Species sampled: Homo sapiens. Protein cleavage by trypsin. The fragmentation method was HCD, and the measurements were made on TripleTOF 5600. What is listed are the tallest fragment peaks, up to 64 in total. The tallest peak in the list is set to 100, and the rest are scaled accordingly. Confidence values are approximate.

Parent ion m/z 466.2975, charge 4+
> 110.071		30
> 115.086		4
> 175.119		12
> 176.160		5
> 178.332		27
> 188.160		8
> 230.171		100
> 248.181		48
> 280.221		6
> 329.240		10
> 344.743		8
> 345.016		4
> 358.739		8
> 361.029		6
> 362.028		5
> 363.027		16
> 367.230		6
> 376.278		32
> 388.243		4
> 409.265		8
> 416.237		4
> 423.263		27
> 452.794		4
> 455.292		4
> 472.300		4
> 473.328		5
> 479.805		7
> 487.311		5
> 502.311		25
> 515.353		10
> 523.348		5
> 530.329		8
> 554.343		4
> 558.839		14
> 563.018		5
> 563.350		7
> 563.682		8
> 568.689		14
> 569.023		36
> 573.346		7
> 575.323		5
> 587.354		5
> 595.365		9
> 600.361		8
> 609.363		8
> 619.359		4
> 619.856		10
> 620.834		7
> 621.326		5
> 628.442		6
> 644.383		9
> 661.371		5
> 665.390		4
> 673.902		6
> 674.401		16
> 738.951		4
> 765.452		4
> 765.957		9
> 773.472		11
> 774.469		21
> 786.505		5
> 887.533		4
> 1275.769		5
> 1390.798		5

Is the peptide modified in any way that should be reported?
Yes, as follows: a TMT 6/10/11-plex tag on the N-terminus, a TMT 6/10/11-plex tag on K1 and a TMT 6/10/11-plex tag on K10.

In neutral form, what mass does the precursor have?
1861.161 Da = 4 × (m/z − 1.00728).

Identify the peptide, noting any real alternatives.
(tmt)-K(tmt)EEITGTLRK(tmt) (99%)

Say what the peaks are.
230.171 tag ion | 376.278 y1 | 423.263 b3^2 | 558.839 b6^2 | 515.353 y2-NH3 | 609.363 b7^2 | 600.361 b7-H2O^2 | 530.329 b5^2 | 358.739 b2^2 | 479.805 b4^2 | 628.442 y3-NH3 | 786.505 y5-NH3 | 452.794 y6^2

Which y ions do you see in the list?
y1 and y6.

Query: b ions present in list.
b2, b3, b4, b5, b6 and b7.